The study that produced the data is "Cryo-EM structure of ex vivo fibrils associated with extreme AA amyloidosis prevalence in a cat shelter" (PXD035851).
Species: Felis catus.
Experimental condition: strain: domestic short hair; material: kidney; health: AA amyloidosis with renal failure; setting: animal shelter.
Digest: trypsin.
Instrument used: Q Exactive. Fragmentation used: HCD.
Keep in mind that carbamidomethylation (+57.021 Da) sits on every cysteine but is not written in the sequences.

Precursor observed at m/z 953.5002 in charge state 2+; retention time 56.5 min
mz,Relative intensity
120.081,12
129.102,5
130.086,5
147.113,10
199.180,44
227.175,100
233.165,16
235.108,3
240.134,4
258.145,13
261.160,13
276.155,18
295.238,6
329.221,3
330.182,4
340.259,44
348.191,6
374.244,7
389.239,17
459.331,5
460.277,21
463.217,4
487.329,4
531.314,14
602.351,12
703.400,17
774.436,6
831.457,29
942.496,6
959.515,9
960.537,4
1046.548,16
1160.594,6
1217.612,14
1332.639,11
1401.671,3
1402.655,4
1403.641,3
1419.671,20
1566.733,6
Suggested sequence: LLLFSDGNSQGATAAAIEK
Estimated probability: 0.99
Lower-ranked matches: none close
Theoretical neutral mass: 1904.9844 Da; Precursor mass error: +0.8 ppm; Bonds covered: 17 of 18; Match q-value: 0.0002; Protein match: VWFA domain-containing protein (COL6A1, A0ABI8AFY4); Position in protein: 938-956; Organism: Felis catus; Observed mass: 1904.986 Da; Residues the ladder does not order: none
Fragment annotation: {"F immonium": 120.081, "y1-H2O+": 129.102, "y1-NH3+": 130.086, "y1+": 147.113, "a2+": 199.180, "b2+": 227.175, "int(LF-CO)": 233.165, "int(FS)": 235.108, "y2-H2O+": 258.145, "int(LF)": 261.160, "y2+": 276.155, "int(LFS-H2O)": 330.182, "b3+": 340.259, "int(LFS)": 348.191, "int(LLF)": 374.244, "y3+": 389.239, "a4+": 459.331, "y4+": 460.277, "int(LFSD)": 463.217, "b4+": 487.329, "y5+": 531.314, "y6+": 602.351, "y7+": 703.400, "y8+": 774.436, "y9+": 831.457, "y10-NH3+": 942.496, "y10+": 959.515, "y11+": 1046.548, "y12+": 1160.594, "y13+": 1217.612, "y14+": 1332.639, "y15-H2O+": 1401.671, "y15-NH3+": 1402.655, "y15+": 1419.671, "y16+": 1566.733}